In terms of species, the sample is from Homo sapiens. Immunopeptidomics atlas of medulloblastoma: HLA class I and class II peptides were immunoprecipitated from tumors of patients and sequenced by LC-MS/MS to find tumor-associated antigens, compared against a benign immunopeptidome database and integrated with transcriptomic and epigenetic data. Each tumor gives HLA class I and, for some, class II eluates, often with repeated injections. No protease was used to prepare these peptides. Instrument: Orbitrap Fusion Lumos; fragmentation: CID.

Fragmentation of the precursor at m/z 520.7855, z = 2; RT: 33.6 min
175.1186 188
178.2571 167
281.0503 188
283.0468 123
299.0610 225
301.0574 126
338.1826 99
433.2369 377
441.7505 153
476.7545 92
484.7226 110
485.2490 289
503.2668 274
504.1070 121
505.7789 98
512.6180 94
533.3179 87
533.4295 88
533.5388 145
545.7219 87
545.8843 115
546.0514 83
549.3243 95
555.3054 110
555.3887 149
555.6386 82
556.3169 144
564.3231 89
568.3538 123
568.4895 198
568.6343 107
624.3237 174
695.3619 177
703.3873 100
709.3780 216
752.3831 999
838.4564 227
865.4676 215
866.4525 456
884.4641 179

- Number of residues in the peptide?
  9 residues long.

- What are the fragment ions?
  175.12 y1
338.18 y2
433.24 y7-NH3++
441.75 y7++
476.75 y8-NH3++
485.25 y3
556.32 b6
624.32 y4-NH3
695.36 y5-NH3
703.39 b7
752.38 y6-NH3
838.46 a8
865.47 y7-NH3
866.45 b8

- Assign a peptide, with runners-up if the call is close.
  ASLGARFYR [very high]

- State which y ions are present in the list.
  y1, y2, y3 and y7.

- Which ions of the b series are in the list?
  b6, b7 and b8.

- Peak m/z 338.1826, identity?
  At m/z 338.1826 the ion is y2, which denotes the last 2 residues (YR), charge 1+.